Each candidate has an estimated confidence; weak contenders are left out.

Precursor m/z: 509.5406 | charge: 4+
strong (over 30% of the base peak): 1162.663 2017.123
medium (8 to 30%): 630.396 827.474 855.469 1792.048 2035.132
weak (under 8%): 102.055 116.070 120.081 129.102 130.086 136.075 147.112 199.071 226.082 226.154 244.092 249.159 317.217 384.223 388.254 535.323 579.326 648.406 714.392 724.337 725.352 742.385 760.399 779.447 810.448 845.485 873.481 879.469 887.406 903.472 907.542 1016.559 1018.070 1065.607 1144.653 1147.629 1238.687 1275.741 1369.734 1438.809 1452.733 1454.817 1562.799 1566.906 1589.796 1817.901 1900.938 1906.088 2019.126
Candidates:
- ENPKKYIPGTKMIFAGLK (tentative)
- ENPKKYIPGTKMIFAGIK (tentative)
I/L variants: identical fragment masses.
Measured neutral mass: 2034.133 Da
Marked peaks under the best match: 147.112 y1, 317.217 y3, 388.254 y4, 535.323 y5, 648.406 y6, 779.447 y7, 907.542 y8, 1065.607 y10, 1162.663 y11, 1275.741 y12, 1438.809 y13, 1566.906 y14, 1792.048 y16, 1906.088 y17, 244.092 b2, 760.399 b6, 873.481 b7, 129.102 y1-18, 130.086 y1-17, 1144.653 y11-18, 226.082 b2-18, 579.326 b5-18, 742.385 b6-18, 855.469 b7-18, 1238.687 b11-18, 1369.734 b12-18, 879.469 b16-18^2+, 102.055 a1, 845.485 a7, 1018.070 p^2+, 2035.132 p, 226.154 internal-PK, 384.223 internal-PGTK, 630.396 internal-PKKYI, 120.081 imm F, 136.075 imm Y

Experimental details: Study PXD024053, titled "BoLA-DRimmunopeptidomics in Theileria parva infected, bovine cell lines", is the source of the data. The biological material was derived from Bos taurus. Immunopeptidomics of Theileria parva-infected bovine lymphocyte cell lines with defined BoLA genotypes, to identify parasite peptides presented by BoLA-I and BoLA-DR as candidate T-cell antigens. These runs hold BoLA-DR (ILA-21) eluted peptides from individual cell lines, split into pooled odd and even HPLC fractions. These peptides were analyzed without prior protease digestion.